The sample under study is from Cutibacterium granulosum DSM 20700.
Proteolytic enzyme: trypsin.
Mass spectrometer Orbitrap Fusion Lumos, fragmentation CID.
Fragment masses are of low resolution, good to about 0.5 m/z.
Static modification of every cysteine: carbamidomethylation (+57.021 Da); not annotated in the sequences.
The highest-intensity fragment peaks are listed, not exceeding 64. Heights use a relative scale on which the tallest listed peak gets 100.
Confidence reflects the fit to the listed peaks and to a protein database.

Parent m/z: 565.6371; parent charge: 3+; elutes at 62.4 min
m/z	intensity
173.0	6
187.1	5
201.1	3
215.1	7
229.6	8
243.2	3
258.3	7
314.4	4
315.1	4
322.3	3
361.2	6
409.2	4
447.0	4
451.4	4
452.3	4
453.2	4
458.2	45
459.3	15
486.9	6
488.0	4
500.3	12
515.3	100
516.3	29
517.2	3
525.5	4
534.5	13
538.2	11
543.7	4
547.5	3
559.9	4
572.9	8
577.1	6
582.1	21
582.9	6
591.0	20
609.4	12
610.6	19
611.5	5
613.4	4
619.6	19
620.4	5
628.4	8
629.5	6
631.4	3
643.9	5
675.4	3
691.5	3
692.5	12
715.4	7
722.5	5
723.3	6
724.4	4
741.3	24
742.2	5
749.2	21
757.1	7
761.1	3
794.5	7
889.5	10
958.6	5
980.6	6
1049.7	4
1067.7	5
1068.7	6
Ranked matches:
#1 TLLDHLTWSIGPGER, probability 99%
Calculated mass: 1693.8788 Da | Matched intensity: 59% | Source protein: Glycerophosphodiester phosphodiesterase (L860_08270, A0A9X5R0W0) | Observed mass: 1693.889 Da | Order taken from the database: T1-L2, L3-T7, G13-R15
Fragment matches: y3 361.2; y4 458.2; y4++ 229.6; y5 515.3; y6 628.4; y7 715.4; y13++ 741.3; b2 215.1; b7 794.5; b8 980.6; b9 1067.7; b9++ 534.5; b10++ 591.0; b11++ 619.6; b10-H2O++ 582.1; b11-H2O++ 610.6; a2 187.1; y4 isotope 459.3; y5 isotope 516.3